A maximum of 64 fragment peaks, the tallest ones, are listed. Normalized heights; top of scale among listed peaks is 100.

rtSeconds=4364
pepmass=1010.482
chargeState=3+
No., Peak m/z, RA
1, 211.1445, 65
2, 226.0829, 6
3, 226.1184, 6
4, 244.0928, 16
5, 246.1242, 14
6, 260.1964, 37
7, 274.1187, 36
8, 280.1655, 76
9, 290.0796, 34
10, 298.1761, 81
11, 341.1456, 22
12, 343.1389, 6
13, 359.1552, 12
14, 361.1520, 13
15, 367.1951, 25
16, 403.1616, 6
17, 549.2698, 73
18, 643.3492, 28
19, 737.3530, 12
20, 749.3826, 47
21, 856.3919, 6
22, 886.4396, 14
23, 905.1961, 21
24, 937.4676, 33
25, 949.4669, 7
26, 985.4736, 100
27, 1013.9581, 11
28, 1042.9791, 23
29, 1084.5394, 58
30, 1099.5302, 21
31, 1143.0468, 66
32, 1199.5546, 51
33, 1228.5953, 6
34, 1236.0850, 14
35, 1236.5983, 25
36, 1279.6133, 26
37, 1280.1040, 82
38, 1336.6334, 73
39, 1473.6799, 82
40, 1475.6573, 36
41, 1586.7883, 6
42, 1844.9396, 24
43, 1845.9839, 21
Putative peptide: SSSPISWSLDGPQTIHHDFSTSLC(cam)EIK
Est. probability: 99%
Bonds covered: 15 of 26; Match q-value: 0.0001; Order not shown by the fragments: S1-P4, G11-I15, S20-T21, S22-L23, C24-E25, I26-K27
Annotated peaks:
  985.4736 y17(2+)
  1473.6799 y12
  298.1761 int(SPI)
  280.1655 int(SPI-H2O)
  1336.6334 y11
  549.2698 y4
  1143.0468 y20(2+)
  211.1445 int(PI)
  1084.5394 y9
  1199.5546 y10
  749.3826 y6
  260.1964 y2
  274.1187 int(SW)
  290.0796 int(C(cam)E)
  937.4676 y8
  1279.6133 y22(2+)
  1042.9791 y18(2+)
  341.1456 b4-H2O
  1099.5302 y19(2+)
  244.0928 b3-H2O
  246.1242 int(SW-CO)
  1236.0850 y21(2+)
  361.1520 int(SWS)
  737.3530 y12(2+)
  359.1552 b4
  403.1616 int(LC(cam)E)
  226.1184 int(PQ)
  343.1389 int(SWS-H2O)

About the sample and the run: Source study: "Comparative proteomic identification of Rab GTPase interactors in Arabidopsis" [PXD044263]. Derived from Arabidopsis thaliana. Sample details: strain: Col-0; material: roots; treatment: naphthyl acetic acid; dose: 5 µM; time: 3 days after treatment (17 days growth); medium: 0.3x Murashige and Skoog, 1% sucrose, liquid; extract: anti-GFP co-immunoprecipitation of crosslinked microsomes. Enzymatic digestion was performed using trypsin. Acquisition instrument: Q Exactive.